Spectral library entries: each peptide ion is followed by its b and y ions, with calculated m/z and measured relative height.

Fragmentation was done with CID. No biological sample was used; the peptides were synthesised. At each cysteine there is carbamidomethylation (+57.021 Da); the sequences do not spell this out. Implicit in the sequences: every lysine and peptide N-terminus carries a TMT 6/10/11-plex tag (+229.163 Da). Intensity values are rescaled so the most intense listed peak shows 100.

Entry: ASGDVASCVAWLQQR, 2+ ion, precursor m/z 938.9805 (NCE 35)
301.21 7 b1
303.18 1 y2
388.24 7 b2
431.24 5 y3
445.26 5 b3
530.77 1 y8++
544.32 11 y4
560.29 100 b4
574.29 1 y9++
659.36 24 b5
730.40 41 y5
801.44 23 y6
817.43 10 b7
900.51 10 y7
977.46 14 b8
1060.54 14 y8
1076.52 20 b9
1147.57 69 y9
1218.60 35 y10
1317.67 79 y11
1333.64 16 b11
1432.70 4 y12
1446.72 11 b12
1489.72 9 y13
1574.78 5 b13
1576.75 21 y14
1702.84 7 b14

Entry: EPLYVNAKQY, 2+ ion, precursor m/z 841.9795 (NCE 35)
359.21 53 b1
456.27 5 b2
557.81 2 y7++
569.35 12 b3
614.35 3 y8++
662.88 16 y9++
667.40 13 y3
687.41 31 b8++
732.41 21 b4
738.43 18 y4
751.44 100 b9++
831.48 13 b5
852.48 23 y5
945.52 7 b6
951.55 20 y6
1016.56 9 b7
1114.61 15 y7
1227.69 3 y8
1324.75 90 y9
1373.82 2 b8

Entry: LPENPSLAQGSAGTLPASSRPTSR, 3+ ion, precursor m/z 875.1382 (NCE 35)
343.25 11 b1
460.25 5 y4
479.76 2 y9++
569.35 4 b3
615.33 1 y12++
683.39 7 b4
694.37 1 y14++
722.88 2 y15++
786.91 1 y16++
822.43 3 y17++
922.48 2 y19++
958.51 3 y9
971.01 7 y20++
980.56 3 b7
1028.03 9 y21++
1051.60 3 b8
1082.58 5 b20++
1092.55 1 y22++
1141.08 100 y23++
1179.66 2 b9
1225.15 4 b23++

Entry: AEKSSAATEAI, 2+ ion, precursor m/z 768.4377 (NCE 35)
301.21 1 b1
430.25 3 b2
481.29 6 b5++
516.81 14 b6++
552.33 23 b7++
602.85 19 b8++
667.37 100 b9++
702.89 77 b10++
787.51 1 b3
874.54 1 b4
961.57 1 b5
1032.61 3 b6
1103.65 4 b7
1106.63 2 y9
1204.69 1 b8
1235.67 1 y10